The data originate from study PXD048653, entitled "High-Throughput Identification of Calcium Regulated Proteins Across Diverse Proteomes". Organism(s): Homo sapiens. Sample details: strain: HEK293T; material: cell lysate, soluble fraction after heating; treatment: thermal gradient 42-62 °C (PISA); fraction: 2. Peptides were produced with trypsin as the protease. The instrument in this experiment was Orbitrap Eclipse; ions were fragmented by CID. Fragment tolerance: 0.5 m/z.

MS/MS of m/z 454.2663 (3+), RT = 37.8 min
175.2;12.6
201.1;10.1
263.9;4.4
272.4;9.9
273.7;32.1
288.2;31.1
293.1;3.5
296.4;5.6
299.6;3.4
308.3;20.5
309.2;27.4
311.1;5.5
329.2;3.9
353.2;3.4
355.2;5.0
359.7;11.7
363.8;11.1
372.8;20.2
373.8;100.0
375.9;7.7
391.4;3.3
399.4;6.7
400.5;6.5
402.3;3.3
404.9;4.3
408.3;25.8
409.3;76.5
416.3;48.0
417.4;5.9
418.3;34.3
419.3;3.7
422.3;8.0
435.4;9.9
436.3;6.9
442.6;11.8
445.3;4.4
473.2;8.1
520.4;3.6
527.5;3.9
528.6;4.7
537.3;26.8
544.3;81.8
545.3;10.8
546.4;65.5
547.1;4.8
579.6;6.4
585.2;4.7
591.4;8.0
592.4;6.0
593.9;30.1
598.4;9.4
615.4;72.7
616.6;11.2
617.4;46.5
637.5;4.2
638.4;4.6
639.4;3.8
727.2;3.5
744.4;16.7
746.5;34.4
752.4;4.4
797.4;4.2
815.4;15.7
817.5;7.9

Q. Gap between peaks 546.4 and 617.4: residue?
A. The distance between the peaks is 71.0, which fits the residue mass of alanine (A), 71.0.

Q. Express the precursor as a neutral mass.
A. Result 1359.777 Da; calc: (m/z − 1.00728) × 3.

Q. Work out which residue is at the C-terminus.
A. Residue: arginine (R).

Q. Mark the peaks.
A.
- y1, 175.2
- y2, 288.2
- y3, 416.3
- y4, 544.3
- y5, 615.4
- y5^2+, 308.3
- y6, 744.4
- y6^2+, 372.8
- y7, 815.4
- y7^2+, 408.3
- b1, 418.3
- b2, 546.4
- b3, 617.4
- b3^2+, 309.2
- b4, 746.5
- b4^2+, 373.8
- b5, 817.5
- b5^2+, 409.3
- b6^2+, 473.2
- b7^2+, 537.3
- b8^2+, 593.9
- y5-NH3, 598.4
- y6-H2O^2+, 363.8
- y7-H2O, 797.4
- y3 iso1, 417.4
- b1 iso1, 419.3
- y4 iso1, 545.3
- y5 iso1, 616.6

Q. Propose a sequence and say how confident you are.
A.
- [TMTpro]-LQAEAQQLR: very high

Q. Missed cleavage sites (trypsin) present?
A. No missed sites.

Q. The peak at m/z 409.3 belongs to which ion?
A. The peak at m/z 409.3 is assigned to b5^2+, which represents the first 5 residues (LQAEA), charge 2+.